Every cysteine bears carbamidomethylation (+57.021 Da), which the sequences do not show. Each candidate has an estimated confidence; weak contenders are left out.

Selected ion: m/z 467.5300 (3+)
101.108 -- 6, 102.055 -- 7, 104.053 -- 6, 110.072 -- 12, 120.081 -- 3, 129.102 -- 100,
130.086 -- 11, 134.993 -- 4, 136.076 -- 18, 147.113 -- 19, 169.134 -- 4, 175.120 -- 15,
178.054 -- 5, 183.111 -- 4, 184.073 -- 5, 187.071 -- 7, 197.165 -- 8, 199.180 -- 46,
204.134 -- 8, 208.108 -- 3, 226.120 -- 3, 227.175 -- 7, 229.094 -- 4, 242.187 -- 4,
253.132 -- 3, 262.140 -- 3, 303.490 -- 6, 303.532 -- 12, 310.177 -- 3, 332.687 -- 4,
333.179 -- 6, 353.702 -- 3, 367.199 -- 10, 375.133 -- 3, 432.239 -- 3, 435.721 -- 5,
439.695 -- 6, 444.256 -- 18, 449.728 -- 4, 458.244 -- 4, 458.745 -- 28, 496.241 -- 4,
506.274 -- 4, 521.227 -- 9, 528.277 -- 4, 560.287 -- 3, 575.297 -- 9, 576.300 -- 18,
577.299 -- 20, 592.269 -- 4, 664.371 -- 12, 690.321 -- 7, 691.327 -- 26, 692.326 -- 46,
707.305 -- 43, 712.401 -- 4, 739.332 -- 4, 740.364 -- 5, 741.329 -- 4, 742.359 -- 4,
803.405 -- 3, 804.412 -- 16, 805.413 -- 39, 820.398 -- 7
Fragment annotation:
147.113  y1
204.134  y2
367.199  y3
496.241  y4
741.329  y6
439.695  y7++
521.227  y8++
229.094  b2
129.102  y1-H2O
130.086  y1-NH3
101.108  immonium K
102.055  immonium E
104.053  immonium M
110.072  immonium H
136.076  immonium Y
Peptide matches:
1) NNMYHNMEYGK, probability 99%
Modifications: none; Theoretical neutral mass: 1399.5649 Da; Share of listed intensity explained: 31%; From protein: LTA synthase family protein (KB449_17475, A0ABT6TIU6); Residues: 386-396; Order not fixed by the main ion series: N6-M7

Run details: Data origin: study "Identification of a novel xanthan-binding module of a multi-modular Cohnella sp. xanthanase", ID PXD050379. The material is from Cohnella sp. Sample details: strain: 56 VKM B-36720; genome: JAZDQE000000000; material: culture supernatant (secretome); extract: in-gel tryptic digest. Peptides were generated by digestion with trypsin. The peptide ions were fragmented by HCD; the mass spectrometer was Q Exactive HF.